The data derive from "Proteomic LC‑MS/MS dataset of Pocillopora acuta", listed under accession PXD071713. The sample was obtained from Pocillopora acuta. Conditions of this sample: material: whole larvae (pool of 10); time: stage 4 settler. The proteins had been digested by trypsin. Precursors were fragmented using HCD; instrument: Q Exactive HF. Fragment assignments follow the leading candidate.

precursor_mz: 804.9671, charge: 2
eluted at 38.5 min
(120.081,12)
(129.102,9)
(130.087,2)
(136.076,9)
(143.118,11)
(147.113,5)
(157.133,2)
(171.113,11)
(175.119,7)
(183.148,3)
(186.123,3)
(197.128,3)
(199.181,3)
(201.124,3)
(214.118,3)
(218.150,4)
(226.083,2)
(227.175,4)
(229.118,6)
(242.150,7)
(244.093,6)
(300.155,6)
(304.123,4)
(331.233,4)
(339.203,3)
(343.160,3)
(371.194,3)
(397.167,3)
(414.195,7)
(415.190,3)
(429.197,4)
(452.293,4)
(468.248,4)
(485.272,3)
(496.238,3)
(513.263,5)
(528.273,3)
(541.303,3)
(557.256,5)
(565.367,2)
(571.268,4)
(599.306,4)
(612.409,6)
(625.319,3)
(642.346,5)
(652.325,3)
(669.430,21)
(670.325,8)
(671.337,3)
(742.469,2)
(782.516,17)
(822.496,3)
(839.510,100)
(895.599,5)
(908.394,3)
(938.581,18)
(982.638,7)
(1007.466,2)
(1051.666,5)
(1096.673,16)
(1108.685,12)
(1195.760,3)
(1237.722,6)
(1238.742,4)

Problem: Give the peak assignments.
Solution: 129.102 -> y1-H2O; 130.087 -> y1-NH3; 143.118 -> a2; 147.113 -> y1; 171.113 -> b2; 201.124 -> y2-NH3; 218.150 -> y2; 300.155 -> b3; 331.233 -> y3; 339.203 -> int. IGPA; 343.160 -> int. VEN; 397.167 -> b4-NH3; 414.195 -> b4; 485.272 -> a5; 496.238 -> b5-NH3; 513.263 -> b5; 612.409 -> y6; 669.430 -> y7; 782.516 -> y8; 895.599 -> y9; 982.638 -> y10; 1096.673 -> y11

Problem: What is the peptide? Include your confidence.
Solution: AVENVNSIIGPALIAK
Posterior probability: 0.99
Not ruled out: none found

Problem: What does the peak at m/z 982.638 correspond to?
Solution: At m/z 982.638 the ion is y10, which denotes the last 10 residues (SIIGPALIAK), charge 1+.

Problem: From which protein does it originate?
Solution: Enolase (PMEA_00028253, A0AAU9XQJ5, Pocillopora meandrina), residues 105 to 120.